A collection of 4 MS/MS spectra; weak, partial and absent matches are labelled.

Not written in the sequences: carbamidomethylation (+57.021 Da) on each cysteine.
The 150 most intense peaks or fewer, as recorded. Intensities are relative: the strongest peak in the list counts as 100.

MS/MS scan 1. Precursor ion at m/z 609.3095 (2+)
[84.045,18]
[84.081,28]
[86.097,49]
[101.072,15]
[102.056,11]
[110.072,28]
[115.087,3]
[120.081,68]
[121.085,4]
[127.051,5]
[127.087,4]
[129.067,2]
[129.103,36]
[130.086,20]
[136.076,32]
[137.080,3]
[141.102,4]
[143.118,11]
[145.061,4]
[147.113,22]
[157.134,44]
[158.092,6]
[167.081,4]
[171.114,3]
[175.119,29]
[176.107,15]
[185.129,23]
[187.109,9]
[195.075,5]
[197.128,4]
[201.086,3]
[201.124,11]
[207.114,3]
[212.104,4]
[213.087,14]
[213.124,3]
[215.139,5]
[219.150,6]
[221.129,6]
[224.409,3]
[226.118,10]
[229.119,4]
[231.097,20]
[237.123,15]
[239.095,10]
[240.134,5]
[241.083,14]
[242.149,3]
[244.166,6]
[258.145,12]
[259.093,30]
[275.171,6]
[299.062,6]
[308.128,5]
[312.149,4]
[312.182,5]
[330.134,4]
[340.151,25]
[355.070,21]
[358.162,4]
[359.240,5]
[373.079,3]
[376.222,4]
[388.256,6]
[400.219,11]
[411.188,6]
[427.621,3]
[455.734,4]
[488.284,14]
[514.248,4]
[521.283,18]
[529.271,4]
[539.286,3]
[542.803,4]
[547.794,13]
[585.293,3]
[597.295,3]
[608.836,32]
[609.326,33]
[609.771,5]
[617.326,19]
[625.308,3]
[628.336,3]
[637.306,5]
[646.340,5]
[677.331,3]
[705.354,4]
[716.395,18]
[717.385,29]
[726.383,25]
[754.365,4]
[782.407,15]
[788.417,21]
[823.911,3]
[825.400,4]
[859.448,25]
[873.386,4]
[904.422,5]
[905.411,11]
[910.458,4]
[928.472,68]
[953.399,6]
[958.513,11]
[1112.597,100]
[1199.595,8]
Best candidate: EEVAAAEELQK at M+1 (prob. 0.99)
Modified residues: none | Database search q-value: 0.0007 | Source protein: Uncharacterized protein (SMACR_03465, A0A8S8ZXP4) | Species: Sordaria macrospora | Neutral mass: 1216.604 Da (M+1 peak)
Explained peaks: 84.05 = imm E-18; 84.08 = imm K-17; 86.10 = imm L/I; 101.07 = imm Q; 102.06 = a1; 129.10 = y1-18; 130.09 = y1-17; 147.11 = y1; 231.10 = a2; 241.08 = b2-18; 242.15 = int. VAA; 258.15 = y2-17; 259.09 = b2; 275.17 = y2; 340.15 = b3-18; 358.16 = b3; 388.26 = y3; 411.19 = b4-18; 628.34 = y5-18; 646.34 = y5; 717.39 = y6; 788.42 = y7; 859.45 = y8; 958.51 = y9

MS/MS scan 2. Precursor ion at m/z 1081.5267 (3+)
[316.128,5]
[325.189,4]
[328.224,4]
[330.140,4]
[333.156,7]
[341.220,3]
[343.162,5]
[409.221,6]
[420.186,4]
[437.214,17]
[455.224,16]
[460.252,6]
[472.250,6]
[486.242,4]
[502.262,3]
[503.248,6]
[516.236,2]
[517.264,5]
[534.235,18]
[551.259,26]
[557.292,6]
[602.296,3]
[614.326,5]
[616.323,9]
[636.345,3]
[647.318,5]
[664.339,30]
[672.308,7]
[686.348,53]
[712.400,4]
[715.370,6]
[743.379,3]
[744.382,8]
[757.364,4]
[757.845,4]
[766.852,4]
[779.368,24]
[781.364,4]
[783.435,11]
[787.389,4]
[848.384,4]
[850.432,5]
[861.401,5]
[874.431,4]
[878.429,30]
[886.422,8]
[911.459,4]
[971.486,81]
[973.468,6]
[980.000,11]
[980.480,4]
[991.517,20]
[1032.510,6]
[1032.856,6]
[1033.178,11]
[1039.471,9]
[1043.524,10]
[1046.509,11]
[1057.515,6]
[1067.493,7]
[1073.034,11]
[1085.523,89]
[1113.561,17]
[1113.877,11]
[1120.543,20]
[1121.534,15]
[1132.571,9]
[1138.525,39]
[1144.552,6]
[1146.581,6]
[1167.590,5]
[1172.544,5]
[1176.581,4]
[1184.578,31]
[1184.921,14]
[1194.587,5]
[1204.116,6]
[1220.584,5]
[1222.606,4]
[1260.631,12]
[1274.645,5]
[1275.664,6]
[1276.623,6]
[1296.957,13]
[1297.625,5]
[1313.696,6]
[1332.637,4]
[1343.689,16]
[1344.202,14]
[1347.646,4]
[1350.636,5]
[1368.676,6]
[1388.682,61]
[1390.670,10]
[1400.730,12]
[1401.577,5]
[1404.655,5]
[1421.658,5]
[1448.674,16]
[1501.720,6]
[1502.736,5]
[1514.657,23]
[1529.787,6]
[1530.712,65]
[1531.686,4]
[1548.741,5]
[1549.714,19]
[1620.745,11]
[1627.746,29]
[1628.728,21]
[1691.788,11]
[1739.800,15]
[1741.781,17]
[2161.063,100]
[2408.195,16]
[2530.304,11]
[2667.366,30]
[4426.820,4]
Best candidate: VSGTSAIQCYAPATGQFLGFVNPSTPEGIDR at M+2 (prob. 0.98)
Modified residues: only the fixed ones | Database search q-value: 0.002 | Source protein: aldehyde dehydrogenase (NAD(+)) (SMACR_05211, A0A8S8ZTR1) | Species: Sordaria macrospora | Neutral mass: 3241.558 Da (M+2 peak)
Explained peaks: 333.16 = int. GQF; 455.22 = int. PATGQ; 460.25 = y4; 486.24 = y9^2; 503.25 = b6; 602.30 = int. PATGQF; 616.32 = b7; 686.35 = y6; 744.38 = b8; 787.39 = y7; 874.43 = y8; 886.42 = b9-18; 971.49 = y9; 1043.52 = y20-17^2; 1067.49 = b10; 1085.52 = y10; 1138.53 = b11; 1184.58 = y11; 1388.68 = y13; 1448.67 = y27^2; 1739.80 = b17

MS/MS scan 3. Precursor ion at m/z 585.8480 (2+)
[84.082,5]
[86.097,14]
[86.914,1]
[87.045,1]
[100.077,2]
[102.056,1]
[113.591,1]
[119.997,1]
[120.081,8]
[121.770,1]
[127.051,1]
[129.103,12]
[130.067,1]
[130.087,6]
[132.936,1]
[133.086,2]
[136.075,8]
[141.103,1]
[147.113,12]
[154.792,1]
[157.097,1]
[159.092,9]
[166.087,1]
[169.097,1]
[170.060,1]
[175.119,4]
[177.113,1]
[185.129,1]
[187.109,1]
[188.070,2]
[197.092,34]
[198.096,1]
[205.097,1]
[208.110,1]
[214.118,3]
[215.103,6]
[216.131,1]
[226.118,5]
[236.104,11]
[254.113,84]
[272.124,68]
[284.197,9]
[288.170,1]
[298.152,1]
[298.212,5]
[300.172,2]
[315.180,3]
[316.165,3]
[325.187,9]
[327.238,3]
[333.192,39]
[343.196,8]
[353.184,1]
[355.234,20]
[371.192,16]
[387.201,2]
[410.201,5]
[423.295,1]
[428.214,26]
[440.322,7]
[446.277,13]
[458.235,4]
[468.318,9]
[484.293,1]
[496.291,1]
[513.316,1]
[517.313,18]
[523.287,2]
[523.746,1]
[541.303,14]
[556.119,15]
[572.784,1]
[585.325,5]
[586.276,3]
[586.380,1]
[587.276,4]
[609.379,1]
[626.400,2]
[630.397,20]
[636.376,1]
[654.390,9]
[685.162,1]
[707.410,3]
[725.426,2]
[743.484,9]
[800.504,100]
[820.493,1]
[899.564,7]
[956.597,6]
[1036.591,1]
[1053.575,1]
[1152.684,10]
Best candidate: [Formyl]-VSGVGLLALWK (prob. 0.85); or VS[Formyl]GVGLLALWK (prob. 0.05)
Positional isomers that this scan does not fully resolve.
Modified residues: formylation on the N-terminus | Source protein: 40S ribosomal protein S23 (SMACR_02312, A0A8S8ZYY4) | Species: Sordaria macrospora | Neutral mass: 1169.681 Da
Explained peaks for the leading candidate: 84.08 = imm K-17; 86.10 = imm L/I; 100.08 = a1; 129.10 = y1-18; 130.09 = y1-17; 147.11 = y1; 157.10 = int. GV; 159.09 = imm W; 185.13 = int. LA; 187.11 = a2; 197.09 = b2-18; 198.10 = b2-18 isotope; 214.12 = int. GVG; 215.10 = b2; 254.11 = b3-18; 272.12 = b3; 284.20 = int. GLL; 298.21 = int. LLA; 300.17 = int. LW; 315.18 = y2-18; 316.17 = y2-17; 333.19 = y2; 343.20 = a4; 353.18 = b4-18; 355.23 = int. GLLA; 371.19 = b4; 410.20 = b5-18; 428.21 = b5; 446.28 = y3; 484.29 = int. LALW; 513.32 = y10-18^2; 517.31 = y4; 523.29 = b6-18; 541.30 = b6; 630.40 = y5; 636.38 = b7-18; 707.41 = b8-18; 725.43 = b8; 743.48 = y6; 800.50 = y7; 820.49 = b9-18; 899.56 = y8; 956.60 = y9

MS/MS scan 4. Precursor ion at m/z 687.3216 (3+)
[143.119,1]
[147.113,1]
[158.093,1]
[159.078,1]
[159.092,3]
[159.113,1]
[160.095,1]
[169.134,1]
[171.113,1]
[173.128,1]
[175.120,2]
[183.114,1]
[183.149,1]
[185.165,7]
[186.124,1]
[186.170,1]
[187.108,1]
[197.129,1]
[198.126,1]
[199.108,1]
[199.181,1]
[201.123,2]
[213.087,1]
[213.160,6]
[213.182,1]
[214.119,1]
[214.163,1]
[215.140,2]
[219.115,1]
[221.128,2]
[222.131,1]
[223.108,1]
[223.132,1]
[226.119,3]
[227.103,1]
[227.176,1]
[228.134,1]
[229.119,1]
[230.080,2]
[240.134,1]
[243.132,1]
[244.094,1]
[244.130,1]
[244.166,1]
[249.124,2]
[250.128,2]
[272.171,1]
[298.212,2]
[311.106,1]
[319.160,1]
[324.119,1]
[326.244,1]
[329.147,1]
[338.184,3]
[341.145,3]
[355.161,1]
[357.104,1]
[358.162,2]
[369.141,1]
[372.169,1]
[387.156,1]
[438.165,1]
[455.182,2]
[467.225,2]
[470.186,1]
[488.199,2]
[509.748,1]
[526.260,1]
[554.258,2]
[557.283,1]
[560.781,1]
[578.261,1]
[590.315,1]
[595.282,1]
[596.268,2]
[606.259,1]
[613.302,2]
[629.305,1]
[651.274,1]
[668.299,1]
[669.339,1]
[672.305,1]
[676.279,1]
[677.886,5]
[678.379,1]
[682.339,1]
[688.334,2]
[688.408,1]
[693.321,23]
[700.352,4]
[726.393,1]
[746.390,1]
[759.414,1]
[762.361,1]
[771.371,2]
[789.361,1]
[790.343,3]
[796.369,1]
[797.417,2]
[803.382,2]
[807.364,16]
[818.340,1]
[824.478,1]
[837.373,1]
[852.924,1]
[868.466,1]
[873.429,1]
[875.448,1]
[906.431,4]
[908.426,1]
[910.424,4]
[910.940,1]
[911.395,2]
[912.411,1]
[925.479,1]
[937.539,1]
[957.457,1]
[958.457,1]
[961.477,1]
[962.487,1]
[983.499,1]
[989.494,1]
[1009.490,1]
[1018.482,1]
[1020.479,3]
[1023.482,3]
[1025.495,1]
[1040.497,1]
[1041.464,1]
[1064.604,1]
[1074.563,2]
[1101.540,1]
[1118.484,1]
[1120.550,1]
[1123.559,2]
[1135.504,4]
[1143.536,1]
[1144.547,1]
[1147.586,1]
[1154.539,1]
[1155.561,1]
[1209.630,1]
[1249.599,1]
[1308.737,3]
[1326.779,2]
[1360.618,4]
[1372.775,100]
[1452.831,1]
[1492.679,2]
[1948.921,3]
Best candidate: VLIS[Formyl]GSDPQDNVNPEEYR (prob. 0.45); or VLISGS[Formyl]DPQDNVNPEEYR (prob. 0.45)
Positional isomers that this scan does not fully resolve.
Source protein: WSC domain-containing protein (SMACR_04850, A0A8S8ZXU5) | Species: Sordaria macrospora | Neutral mass: 2058.943 Da
Explained peaks for the leading candidate: 158.09 = y1-17; 175.12 = y1; 185.17 = a2; 186.17 = a2 isotope; 213.16 = b2; 214.16 = b2 isotope; 326.24 = b3; 329.15 = int. DNV; 338.18 = y2; 341.15 = int. DPQ; 467.23 = y3; 470.19 = int. NPEE; 554.26 = int. PQDNV; 578.26 = y4-18; 596.27 = y4; 668.30 = int. PQDNVN; 682.34 = b7-18; 693.32 = y5; 700.35 = b7; 789.36 = y6-18; 790.34 = y6-17; 807.36 = y6; 906.43 = y7; 1020.48 = y8; 1040.50 = b10; 1118.48 = y9-17; 1135.50 = y9; 1154.54 = b11; 1360.62 = y11

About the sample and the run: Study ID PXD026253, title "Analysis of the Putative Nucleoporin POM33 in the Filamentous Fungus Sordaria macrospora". Derived from Sordaria macrospora. The study asks which proteins interact with the putative nucleoporin POM33 in Sordaria macrospora, and whether it anchors the STRIPAK complex. TagRFP-T pulldowns from a POM33-TagRFP-T complemented deletion strain were compared with a free TagRFP-T control strain, with three biological replicates in two independent experiments, followed by label-free quantification. Enzyme used for proteolysis: trypsin. The instrument in this experiment was Q Exactive HF. The software merged each recognised isotope cluster into one peak at charge 1.